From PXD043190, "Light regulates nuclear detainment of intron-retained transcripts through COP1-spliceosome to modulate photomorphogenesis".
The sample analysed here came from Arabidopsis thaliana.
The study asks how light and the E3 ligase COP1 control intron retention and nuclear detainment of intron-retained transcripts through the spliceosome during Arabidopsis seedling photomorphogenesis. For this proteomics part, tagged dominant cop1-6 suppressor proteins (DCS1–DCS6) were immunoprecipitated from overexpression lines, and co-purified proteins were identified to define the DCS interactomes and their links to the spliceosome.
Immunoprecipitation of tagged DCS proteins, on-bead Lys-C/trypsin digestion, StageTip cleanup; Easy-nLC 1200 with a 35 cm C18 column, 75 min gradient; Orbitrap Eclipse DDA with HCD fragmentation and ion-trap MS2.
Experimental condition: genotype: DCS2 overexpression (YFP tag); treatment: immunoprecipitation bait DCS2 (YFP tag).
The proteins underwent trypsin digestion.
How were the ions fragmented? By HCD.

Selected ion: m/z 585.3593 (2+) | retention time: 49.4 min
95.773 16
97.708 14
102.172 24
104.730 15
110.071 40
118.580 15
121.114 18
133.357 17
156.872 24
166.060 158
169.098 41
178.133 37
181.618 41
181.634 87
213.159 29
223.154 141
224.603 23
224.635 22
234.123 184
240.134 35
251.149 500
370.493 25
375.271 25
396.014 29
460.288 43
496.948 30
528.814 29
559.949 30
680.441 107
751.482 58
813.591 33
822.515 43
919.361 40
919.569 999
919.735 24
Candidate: LHPAAPVLVPR - confident, 99%
Mods: none | Elemental formula: C55H92N16O12 | Bonds covered: 5 of 10 | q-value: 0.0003 | Order not fixed by the main ion series: P6-R11
Labelled peaks:
mz,ion
110.07,imm H
169.10,int(PA)
213.16,int(VL)
223.15,a2
240.13,int(PAA)
251.15,b2
460.29,y9++
528.81,y10++
680.44,y6
751.48,y7
822.52,y8
919.57,y9